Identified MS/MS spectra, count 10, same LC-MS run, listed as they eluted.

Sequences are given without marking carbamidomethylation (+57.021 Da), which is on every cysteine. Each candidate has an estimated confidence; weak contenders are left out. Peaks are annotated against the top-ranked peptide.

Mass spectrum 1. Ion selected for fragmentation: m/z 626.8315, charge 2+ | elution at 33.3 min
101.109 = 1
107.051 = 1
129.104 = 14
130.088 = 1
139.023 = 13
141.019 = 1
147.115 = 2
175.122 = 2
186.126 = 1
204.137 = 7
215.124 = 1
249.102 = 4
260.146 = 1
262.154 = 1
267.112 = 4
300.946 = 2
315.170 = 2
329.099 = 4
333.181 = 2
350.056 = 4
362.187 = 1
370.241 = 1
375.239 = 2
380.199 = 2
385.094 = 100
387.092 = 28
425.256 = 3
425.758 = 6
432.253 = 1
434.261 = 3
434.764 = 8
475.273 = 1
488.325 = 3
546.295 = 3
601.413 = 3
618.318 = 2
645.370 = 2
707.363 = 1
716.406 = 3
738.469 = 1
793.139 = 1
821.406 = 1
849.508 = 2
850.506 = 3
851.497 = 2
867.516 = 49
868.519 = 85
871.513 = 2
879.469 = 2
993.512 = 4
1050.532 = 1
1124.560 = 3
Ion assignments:
* 101.109 = a1
* 129.104 = y1-H2O
* 130.088 = y1-NH3
* 147.115 = y1
* 186.126 = y2-H2O
* 204.137 = y2
* 260.146 = b2
* 315.170 = y3-H2O
* 333.181 = y3
* 432.253 = y4
* 546.295 = y5
* 618.318 = precursor-NH3²⁺
* 645.370 = y6
* 707.363 = b6
* 716.406 = y7
* 821.406 = b7
* 879.469 = y8
* 993.512 = y9
* 1124.560 = y10
Top hit: KMNYAVNVEGK
P(correct): 90%
Competing matches: -
Calculated mass: 1251.6282 Da
Precursor error: +16.2 ppm
Explained intensity: 14%
Backbone bonds with an ion: 10 of 10

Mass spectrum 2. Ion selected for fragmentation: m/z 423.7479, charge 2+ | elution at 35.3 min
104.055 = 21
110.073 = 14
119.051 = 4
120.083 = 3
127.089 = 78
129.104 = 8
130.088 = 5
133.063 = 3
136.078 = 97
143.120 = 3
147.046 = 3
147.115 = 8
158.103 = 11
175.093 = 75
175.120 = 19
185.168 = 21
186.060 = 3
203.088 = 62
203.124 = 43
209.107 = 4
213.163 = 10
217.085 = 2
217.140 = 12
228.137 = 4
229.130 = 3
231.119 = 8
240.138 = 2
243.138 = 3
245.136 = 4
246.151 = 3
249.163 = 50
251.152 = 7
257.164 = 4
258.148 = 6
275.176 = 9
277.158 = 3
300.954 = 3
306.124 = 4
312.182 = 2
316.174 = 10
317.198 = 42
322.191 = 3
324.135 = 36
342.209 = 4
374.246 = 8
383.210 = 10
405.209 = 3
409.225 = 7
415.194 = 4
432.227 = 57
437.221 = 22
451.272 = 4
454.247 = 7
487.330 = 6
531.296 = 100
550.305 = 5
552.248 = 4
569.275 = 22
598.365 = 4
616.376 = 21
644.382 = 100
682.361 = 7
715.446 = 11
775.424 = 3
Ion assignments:
* 104.055 = Imm-M
* 129.104 = y1-H2O
* 130.088 = y1-NH3
* 147.115 = y1
* 203.124 = a2
* 231.119 = b2
* 257.164 = y2-H2O
* 258.148 = y2-NH3
* 275.176 = y2
* 374.246 = y3
* 487.330 = y4
* 598.365 = y5-H2O
* 616.376 = y5
* 715.446 = y6
Top hit: MVEIVQK
P(correct): 90%
Competing matches: -
Calculated mass: 845.4681 Da
Precursor error: +15.5 ppm
Explained intensity: 14%
Backbone bonds with an ion: 6 of 6

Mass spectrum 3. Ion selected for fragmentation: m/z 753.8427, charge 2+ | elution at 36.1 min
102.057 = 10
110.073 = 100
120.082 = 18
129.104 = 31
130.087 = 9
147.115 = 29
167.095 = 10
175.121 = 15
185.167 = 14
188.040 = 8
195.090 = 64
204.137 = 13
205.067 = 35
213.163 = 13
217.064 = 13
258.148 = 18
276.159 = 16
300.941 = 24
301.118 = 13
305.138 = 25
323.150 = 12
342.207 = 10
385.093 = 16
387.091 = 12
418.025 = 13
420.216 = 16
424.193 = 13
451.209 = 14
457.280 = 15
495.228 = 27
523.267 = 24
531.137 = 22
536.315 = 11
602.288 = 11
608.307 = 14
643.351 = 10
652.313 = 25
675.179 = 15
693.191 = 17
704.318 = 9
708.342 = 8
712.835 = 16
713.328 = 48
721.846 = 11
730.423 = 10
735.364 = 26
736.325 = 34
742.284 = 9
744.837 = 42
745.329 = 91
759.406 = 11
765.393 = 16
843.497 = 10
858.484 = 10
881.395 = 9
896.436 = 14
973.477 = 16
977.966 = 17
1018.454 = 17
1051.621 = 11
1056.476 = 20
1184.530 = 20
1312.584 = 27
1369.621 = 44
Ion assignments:
* 102.057 = Imm-E
* 110.073 = Imm-H
* 120.082 = Imm-F
* 167.095 = a2
* 175.121 = y1
* 195.090 = b2
* 305.138 = b3-H2O
* 323.150 = b3
* 451.209 = b4
* 523.267 = y4
* 652.313 = y5
* 742.284 = b6
* 744.837 = precursor-H2O²⁺
* 745.329 = precursor-NH3²⁺
* 765.393 = y6
* 896.436 = y7
* 1056.476 = y8
* 1184.530 = y9
* 1312.584 = y10
* 1369.621 = y11
Top hit: HGQQCMIESNFR
P(correct): 99%
Competing matches: -
Calculated mass: 1505.6504 Da
Precursor error: +13.6 ppm
Explained intensity: 45%
Backbone bonds with an ion: 9 of 11

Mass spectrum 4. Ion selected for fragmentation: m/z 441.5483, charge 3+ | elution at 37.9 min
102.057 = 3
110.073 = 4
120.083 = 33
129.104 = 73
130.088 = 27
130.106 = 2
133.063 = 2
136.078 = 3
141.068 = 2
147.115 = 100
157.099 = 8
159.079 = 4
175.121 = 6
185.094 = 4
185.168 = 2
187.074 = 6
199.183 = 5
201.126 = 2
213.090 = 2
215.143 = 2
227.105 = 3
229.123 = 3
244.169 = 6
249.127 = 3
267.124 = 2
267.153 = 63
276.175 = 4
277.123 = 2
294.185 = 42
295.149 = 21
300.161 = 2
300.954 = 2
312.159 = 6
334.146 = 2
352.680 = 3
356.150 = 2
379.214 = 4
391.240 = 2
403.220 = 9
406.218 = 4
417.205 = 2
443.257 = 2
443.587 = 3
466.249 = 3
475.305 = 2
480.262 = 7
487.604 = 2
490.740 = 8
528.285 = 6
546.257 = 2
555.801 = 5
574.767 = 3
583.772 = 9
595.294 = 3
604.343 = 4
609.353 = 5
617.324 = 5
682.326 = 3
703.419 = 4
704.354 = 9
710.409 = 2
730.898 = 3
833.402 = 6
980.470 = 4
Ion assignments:
* 102.057 = Imm-E
* 110.073 = Imm-H
* 120.083 = Imm-F
* 129.104 = a2
* 130.106 = a2 isotope
* 157.099 = b2
* 175.121 = y1
* 300.161 = y5-H2O²⁺
* 334.146 = int. GEF
* 352.680 = y6²⁺
* 379.214 = y3
* 417.205 = y7²⁺
* 480.262 = y4
* 490.740 = y8²⁺
* 546.257 = y9-H2O²⁺
* 574.767 = y10-H2O²⁺
* 583.772 = y10²⁺
* 617.324 = y5
* 704.354 = y6
* 833.402 = y7
* 980.470 = y8
Top hit: GVGEFESHTGFR
P(correct): 99%
Competing matches: -
Calculated mass: 1321.6051 Da
Precursor error: +13.6 ppm
Explained intensity: 34%
Backbone bonds with an ion: 8 of 11

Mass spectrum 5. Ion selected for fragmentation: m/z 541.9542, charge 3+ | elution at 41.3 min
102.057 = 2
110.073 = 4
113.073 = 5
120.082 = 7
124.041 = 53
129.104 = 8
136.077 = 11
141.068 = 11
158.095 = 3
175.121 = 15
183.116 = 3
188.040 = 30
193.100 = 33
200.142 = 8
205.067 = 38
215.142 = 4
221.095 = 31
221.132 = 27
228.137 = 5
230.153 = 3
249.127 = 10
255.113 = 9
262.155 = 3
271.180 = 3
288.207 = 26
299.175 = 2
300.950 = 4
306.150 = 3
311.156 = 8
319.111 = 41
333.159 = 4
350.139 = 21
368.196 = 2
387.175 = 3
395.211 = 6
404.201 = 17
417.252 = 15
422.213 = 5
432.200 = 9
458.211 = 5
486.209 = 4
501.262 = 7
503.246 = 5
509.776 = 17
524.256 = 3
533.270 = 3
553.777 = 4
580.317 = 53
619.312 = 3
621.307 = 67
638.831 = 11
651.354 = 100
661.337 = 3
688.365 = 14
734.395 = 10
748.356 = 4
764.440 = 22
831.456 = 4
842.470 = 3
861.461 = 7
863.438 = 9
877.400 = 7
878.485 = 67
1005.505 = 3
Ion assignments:
* 102.057 = Imm-E
* 120.082 = Imm-F
* 158.095 = y1-NH3
* 175.121 = y1
* 221.132 = a2
* 249.127 = b2
* 262.155 = y2
* 553.777 = y9²⁺
* 619.312 = y5
* 638.831 = y11²⁺
* 688.365 = y12²⁺
* 748.356 = y6
* 877.400 = y7
* 1005.505 = y8
Top hit: TFVGLTKEEVEESR
P(correct): 90%
Competing matches: -
Calculated mass: 1622.8152 Da
Precursor error: +15.7 ppm
Explained intensity: 12%
Backbone bonds with an ion: 9 of 13
Probably mixed in: GM[Oxidation]NLAYELR, charge 2, m/z 541.78; its peaks: b2 205.067, y2 288.207, b3 319.111, y3 417.252, b4 432.200, y4 580.317, y5 651.354, y6 764.440, y7 878.485

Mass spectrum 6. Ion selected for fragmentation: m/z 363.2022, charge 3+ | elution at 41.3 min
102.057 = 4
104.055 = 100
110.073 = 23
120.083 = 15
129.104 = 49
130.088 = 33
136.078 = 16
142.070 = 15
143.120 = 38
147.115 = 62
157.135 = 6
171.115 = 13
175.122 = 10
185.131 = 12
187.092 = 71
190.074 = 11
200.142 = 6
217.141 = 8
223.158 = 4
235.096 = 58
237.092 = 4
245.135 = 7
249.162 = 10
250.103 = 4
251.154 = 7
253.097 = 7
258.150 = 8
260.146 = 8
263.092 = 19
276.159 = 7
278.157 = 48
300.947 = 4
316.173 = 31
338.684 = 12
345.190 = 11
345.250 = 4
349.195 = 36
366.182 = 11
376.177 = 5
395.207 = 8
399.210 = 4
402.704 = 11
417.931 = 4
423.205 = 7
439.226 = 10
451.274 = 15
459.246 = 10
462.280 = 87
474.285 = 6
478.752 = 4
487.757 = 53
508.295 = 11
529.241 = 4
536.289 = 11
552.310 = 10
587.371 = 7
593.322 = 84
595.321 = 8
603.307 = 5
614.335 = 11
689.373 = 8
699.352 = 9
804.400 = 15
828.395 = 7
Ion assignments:
* 102.057 = Imm-E
* 110.073 = Imm-H
* 129.104 = y1-H2O
* 130.088 = y1-NH3
* 136.078 = Imm-Y
* 143.120 = a2
* 147.115 = y1
* 171.115 = b2
* 258.150 = y2-H2O
* 276.159 = y2
* 345.190 = y5²⁺
* 366.182 = int. LDH
* 402.704 = y6²⁺
* 423.205 = int. GLDH
* 439.226 = y3
* 459.246 = y7²⁺
* 478.752 = y8-H2O²⁺
* 487.757 = y8²⁺
* 508.295 = a5
* 536.289 = b5
* 552.310 = y4
* 689.373 = y5
* 804.400 = y6
Top hit: LGLDHLYEK
P(correct): 99%
Competing matches: -
Calculated mass: 1086.5710 Da
Precursor error: +12.7 ppm
Explained intensity: 35%
Backbone bonds with an ion: 8 of 8

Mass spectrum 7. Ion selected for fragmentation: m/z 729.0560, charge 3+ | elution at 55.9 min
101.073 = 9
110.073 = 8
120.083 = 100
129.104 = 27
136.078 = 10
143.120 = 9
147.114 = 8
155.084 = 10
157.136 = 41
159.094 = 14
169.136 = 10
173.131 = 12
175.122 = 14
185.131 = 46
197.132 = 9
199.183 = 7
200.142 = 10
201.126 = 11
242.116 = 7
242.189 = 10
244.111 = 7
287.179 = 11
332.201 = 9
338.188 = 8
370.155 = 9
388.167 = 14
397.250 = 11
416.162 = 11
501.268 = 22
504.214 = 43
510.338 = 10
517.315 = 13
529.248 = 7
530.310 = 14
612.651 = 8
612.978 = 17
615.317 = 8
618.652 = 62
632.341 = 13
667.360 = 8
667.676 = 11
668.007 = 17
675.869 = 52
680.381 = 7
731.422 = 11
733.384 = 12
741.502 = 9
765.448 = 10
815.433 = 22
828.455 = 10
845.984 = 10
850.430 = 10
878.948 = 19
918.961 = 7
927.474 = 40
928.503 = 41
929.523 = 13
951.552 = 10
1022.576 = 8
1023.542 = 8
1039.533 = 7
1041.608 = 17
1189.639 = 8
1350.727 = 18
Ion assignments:
* 101.073 = Imm-Q
* 110.073 = Imm-H
* 120.083 = Imm-F
* 157.136 = a2
* 175.122 = y1
* 185.131 = b2
* 242.116 = int. PGS
* 332.201 = b3
* 504.214 = int. PGSFD
* 517.315 = y4
* 615.317 = y5-NH3
* 618.652 = y17³⁺
* 632.341 = y5
* 667.360 = y12-NH3²⁺
* 667.676 = y18³⁺
* 668.007 = y18³⁺ isotope
* 675.869 = y12²⁺
* 731.422 = y6
* 733.384 = y13²⁺
* 850.430 = y15²⁺
* 878.948 = y16²⁺
* 918.961 = y17-NH3²⁺
* 927.474 = y17²⁺
* 1039.533 = y9
* 1350.727 = y12
Top hit: ALFPGSFDPLTNGHVDTIQR
P(correct): 90%
Competing matches: -
Calculated mass: 2184.0964 Da
Precursor error: +22.8 ppm
Explained intensity: 55%
Backbone bonds with an ion: 11 of 19

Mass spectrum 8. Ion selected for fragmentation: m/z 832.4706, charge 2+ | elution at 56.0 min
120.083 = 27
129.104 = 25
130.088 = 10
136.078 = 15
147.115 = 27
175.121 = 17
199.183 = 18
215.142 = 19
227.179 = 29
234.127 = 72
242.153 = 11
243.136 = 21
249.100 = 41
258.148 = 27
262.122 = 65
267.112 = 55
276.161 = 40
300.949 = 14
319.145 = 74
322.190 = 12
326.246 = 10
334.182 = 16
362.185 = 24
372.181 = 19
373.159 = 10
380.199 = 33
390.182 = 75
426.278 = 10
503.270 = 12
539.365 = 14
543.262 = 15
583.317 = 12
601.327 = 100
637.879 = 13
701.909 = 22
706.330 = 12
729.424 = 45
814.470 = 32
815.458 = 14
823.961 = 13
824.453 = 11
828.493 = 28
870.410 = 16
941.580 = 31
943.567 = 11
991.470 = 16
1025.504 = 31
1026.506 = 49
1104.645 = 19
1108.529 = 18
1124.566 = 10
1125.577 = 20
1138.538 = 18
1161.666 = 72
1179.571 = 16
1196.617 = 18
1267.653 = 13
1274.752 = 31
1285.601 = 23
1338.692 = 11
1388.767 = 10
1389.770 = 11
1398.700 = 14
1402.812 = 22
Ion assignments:
* 120.083 = Imm-F
* 129.104 = y1-H2O
* 130.088 = y1-NH3
* 136.078 = Imm-Y
* 147.115 = y1
* 234.127 = a2
* 242.153 = int. GAL
* 258.148 = y2-H2O
* 262.122 = b2
* 276.161 = y2
* 319.145 = b3
* 334.182 = int. LGY
* 362.185 = a4
* 373.159 = b4-NH3
* 390.182 = b4
* 503.270 = b5
* 543.262 = b6-NH3
* 583.317 = y5-H2O
* 601.327 = y5
* 637.879 = y11²⁺
* 701.909 = y13²⁺
* 706.330 = b7-NH3
* 729.424 = y6
* 823.961 = precursor-NH3²⁺
* 828.493 = y7
* 941.580 = y8
* 1104.645 = y9
* 1161.666 = y10
* 1274.752 = y11
* 1388.767 = b13
* 1389.770 = b13 isotope
* 1402.812 = y13
Top hit: NFGALGYLVKPLDEK
P(correct): 99%
Competing matches: -
Calculated mass: 1662.8981 Da
Precursor error: +17.1 ppm
Explained intensity: 60%
Backbone bonds with an ion: 11 of 14

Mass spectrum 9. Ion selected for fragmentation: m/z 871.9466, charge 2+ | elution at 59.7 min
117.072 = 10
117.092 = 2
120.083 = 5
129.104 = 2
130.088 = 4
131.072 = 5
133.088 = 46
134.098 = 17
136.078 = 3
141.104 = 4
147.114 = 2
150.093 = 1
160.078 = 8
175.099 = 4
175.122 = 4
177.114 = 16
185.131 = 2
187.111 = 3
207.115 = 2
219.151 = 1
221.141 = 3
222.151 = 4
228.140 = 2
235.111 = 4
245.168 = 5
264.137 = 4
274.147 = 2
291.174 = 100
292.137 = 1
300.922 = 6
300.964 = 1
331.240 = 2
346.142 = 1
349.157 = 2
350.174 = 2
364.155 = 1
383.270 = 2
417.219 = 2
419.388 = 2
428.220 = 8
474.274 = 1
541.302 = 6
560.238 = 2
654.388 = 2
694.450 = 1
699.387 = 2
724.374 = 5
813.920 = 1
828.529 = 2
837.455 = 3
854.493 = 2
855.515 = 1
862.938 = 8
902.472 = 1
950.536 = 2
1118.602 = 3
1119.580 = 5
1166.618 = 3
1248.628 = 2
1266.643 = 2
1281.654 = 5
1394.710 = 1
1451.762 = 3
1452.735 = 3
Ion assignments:
* 136.078 = Imm-Y
* 175.122 = y1
* 264.137 = a2
* 292.137 = b2
* 349.157 = b3
* 474.274 = y4
* 560.238 = b5-NH3
* 724.374 = y6
* 837.455 = y7
* 862.938 = precursor-H2O²⁺
* 950.536 = y8
* 1166.618 = y10
* 1281.654 = y11
* 1394.710 = y12
* 1451.762 = y13
Top hit: QYGIDSELISYALDR
P(correct): 90%
Competing matches: -
Calculated mass: 1741.8523 Da
Precursor error: +15.1 ppm
Explained intensity: 13%
Backbone bonds with an ion: 9 of 14

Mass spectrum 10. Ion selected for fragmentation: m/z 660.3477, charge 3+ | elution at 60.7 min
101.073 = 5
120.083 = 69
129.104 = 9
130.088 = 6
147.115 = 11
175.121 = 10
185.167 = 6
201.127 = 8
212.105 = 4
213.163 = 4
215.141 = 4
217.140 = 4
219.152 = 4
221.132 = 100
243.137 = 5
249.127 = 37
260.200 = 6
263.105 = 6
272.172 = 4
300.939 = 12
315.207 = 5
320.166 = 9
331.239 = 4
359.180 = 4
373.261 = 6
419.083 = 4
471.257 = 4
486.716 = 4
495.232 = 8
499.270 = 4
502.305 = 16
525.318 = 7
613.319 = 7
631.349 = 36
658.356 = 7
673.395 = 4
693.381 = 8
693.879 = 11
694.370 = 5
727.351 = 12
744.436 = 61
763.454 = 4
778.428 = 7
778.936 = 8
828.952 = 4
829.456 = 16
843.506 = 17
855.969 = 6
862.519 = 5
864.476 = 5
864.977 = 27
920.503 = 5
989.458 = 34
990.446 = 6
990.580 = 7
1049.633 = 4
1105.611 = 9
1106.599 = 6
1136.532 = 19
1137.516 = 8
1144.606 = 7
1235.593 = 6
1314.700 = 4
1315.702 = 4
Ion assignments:
* 120.083 = Imm-F
* 175.121 = y1
* 185.167 = int. VL-CO
* 213.163 = int. VL
* 215.141 = int. LE-CO
* 243.137 = int. LE
* 263.105 = int. FD
* 373.261 = y3
* 486.716 = b8-NH3²⁺
* 495.232 = b8²⁺
* 499.270 = b4
* 502.305 = y4
* 613.319 = b5
* 631.349 = y5
* 727.351 = b6
* 744.436 = y6
* 843.506 = y7
* 989.458 = b8
* 990.580 = y8
* 1105.611 = y9
* 1136.532 = b9
* 1235.593 = b10
Top hit: NDRLNNFDFVLEEVVR
P(correct): 99%
Competing matches: -
Calculated mass: 1977.9908 Da
Precursor error: +15.4 ppm
Explained intensity: 46%
Backbone bonds with an ion: 11 of 15

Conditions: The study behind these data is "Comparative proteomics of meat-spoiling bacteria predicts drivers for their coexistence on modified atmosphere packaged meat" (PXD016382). Experimental condition: material: bacterial cells; medium: meat simulation medium; time: exponential growth phase. Proteins were digested with trypsin. Mass spectrometer: Q Exactive HF-X. Fragmentation method: HCD.